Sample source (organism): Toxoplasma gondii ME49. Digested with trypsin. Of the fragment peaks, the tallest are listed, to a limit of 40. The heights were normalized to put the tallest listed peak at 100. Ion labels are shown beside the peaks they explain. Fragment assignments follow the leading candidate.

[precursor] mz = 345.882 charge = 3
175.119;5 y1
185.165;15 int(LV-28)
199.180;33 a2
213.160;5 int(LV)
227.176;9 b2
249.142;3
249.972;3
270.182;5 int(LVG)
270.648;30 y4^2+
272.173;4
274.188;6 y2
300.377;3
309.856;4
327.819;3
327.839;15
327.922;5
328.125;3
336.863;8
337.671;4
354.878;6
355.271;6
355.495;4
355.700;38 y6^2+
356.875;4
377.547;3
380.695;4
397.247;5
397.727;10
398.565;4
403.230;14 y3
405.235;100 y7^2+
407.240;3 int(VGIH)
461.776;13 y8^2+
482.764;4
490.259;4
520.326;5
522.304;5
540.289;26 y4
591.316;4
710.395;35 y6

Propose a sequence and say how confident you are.
LLVGIHEVR
Estimated confidence: very strong